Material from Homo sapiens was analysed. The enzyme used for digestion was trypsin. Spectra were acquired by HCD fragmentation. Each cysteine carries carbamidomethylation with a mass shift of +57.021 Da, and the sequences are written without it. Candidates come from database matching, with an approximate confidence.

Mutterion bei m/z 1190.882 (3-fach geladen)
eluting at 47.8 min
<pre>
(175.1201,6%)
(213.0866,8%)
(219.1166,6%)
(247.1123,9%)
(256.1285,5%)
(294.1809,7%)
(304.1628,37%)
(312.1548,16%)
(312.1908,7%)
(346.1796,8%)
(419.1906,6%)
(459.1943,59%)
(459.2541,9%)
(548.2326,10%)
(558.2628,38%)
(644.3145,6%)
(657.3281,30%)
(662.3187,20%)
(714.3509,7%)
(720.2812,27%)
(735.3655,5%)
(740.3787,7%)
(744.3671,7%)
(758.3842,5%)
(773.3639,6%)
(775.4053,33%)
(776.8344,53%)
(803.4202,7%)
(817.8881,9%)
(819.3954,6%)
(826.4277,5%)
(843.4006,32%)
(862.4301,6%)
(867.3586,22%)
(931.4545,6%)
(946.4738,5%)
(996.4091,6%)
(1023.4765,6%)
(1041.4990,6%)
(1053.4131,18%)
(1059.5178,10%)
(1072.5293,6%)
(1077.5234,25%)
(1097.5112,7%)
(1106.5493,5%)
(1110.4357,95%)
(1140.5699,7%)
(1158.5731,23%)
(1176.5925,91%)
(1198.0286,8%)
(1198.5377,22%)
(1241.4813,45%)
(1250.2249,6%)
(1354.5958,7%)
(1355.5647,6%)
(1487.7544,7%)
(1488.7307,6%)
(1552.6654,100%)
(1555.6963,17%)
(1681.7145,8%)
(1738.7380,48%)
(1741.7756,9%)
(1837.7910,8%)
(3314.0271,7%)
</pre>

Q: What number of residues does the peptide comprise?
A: The peptide has 34 residues.

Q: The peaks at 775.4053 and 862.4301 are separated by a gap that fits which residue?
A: Observed 87.0248, residue mass 87.0320, matched to serine (S).

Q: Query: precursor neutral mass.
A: Multiplying (m/z − 1.00728) by 3 gives a neutral mass of 3569.624 Da.

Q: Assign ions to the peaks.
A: y1 at 175.12 | PD internal at 213.09 | VM(ox)-CO internal at 219.12 | VM(ox) internal at 247.11 | b3 at 256.13 | PTL-H2O internal at 294.18 | y2 at 304.16 | VPD internal at 312.15 | PTL internal at 312.19 | VM(ox)V internal at 346.18 | y3 at 419.19 | PDVM(ox) internal at 459.19 | y4 at 548.23 | PDVM(ox)V internal at 558.26 | b7-H2O at 644.31 | PDVM(ox)VV internal at 657.33 | b7 at 662.32 | y6 at 720.28 | b8 at 775.41 | y14++ at 776.83 | b9 at 862.43 | y7 at 867.36 | b10-H2O at 931.45 | y8 at 996.41 | y9 at 1053.41 | b11-H2O at 1059.52 | b11 at 1077.52 | y10 at 1110.44 | b12-H2O at 1158.57 | b12 at 1176.59 | y22++ at 1198.03 | y22++ isotope at 1198.54 | y11 at 1241.48 | b15 at 1487.75 | y14 at 1552.67 | y29-NH3++ at 1555.70 | y15 at 1681.71 | y16 at 1738.74 | y17 at 1837.79

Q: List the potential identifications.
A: SPASTFALSSQVPDVM(ox)VVGEPTLMGGEFGDEDER
Estimated confidence: 99%

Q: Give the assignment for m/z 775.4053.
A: Ion: b8. m/z: 775.4053. Corresponds to the first 8 residues (SPASTFAL), charge 1+.

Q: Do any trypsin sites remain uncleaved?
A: No site was missed.